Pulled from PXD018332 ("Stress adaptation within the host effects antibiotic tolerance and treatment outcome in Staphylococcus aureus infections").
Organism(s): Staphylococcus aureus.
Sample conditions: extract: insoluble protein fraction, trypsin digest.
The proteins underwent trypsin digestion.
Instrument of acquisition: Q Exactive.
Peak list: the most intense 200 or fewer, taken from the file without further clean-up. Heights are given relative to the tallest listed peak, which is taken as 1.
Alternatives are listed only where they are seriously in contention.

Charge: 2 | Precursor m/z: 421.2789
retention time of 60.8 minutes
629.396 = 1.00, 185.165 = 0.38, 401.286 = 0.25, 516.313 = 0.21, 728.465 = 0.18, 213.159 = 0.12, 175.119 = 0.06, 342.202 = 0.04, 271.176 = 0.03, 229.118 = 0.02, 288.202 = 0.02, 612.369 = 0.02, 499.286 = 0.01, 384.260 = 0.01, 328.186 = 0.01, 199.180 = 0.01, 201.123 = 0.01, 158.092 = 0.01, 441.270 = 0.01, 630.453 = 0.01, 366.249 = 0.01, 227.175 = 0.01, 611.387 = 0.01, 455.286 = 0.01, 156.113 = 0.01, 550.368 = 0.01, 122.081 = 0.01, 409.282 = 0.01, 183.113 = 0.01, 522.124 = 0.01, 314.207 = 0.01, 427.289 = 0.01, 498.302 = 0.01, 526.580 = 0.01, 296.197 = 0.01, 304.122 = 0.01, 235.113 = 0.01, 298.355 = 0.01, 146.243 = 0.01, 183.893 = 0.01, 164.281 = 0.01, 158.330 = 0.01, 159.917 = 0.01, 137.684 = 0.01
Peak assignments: y1+ (175.119), y2+ (288.202), y3+ (401.286), y4+ (516.313), y5+ (629.396), y6+ (728.465), b2+ (213.159), b4+ (441.270), y1-NH3+ (158.092), y2-NH3+ (271.176), y3-NH3+ (384.260), y4-H2O+ (498.302), y4-NH3+ (499.286), y5-H2O+ (611.387), y5-NH3+ (612.369), a2+ (185.165), int LI-CO (199.180), int LD-CO (201.123), int LI (227.175), int LD (229.118), int VLD (328.186), int LDL (342.202), int LDLI (455.286)
Sequences that fit: {"LVLDLIR": "99%"}
Molecular formula: C39H72N10O10
Mass error: -0.0 ppm
Cleavages seen: 6 of 6
Taxon: Staphylococcus aureus
Measured neutral mass: 840.543 Da